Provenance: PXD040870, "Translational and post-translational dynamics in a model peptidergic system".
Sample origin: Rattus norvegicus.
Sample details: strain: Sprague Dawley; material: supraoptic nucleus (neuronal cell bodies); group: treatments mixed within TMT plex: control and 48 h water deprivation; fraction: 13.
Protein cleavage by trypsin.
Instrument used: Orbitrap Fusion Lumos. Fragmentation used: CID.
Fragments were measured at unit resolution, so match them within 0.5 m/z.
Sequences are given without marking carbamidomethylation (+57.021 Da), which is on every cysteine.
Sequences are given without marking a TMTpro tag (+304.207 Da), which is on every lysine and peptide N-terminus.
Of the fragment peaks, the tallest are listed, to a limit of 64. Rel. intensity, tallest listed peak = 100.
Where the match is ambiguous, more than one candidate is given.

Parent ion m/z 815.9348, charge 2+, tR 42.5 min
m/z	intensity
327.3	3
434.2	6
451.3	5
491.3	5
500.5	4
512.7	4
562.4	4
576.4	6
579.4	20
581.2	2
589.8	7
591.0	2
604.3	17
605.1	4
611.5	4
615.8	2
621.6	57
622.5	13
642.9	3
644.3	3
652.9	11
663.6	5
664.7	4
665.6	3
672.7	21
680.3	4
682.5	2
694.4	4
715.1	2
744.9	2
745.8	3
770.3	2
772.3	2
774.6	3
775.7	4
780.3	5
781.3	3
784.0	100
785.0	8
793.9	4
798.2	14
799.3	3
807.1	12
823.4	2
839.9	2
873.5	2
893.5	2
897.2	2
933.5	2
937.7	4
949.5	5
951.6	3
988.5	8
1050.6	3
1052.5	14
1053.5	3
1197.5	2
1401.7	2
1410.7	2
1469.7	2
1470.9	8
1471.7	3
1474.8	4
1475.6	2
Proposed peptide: EM(ox)VQEDQK
ID confidence: 90%
Runners-up: none found
PTMs: oxidation on M2
Error: +1.3 ppm
Explained intensity: 17%
Backbone bonds with an ion: 6 of 7
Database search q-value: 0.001
Protein match: Golgi associated, gamma adaptin ear containing, ARF binding protein 1 (Gga1, A0A8I6GLY6)
Precursor neutral mass: 1629.855 Da
Fragment assignments: 579.4 (y2), 1052.5 (b6), 807.1 (precursor-H2O²⁺), 451.3 (y1), 694.4 (y3), 562.4 (y2-NH3), 680.3 (b3), 951.6 (y5), 1050.6 (y6), 1053.5 (b6 isotope), 581.2 (b2), 823.4 (y4), 933.5 (y5-H2O)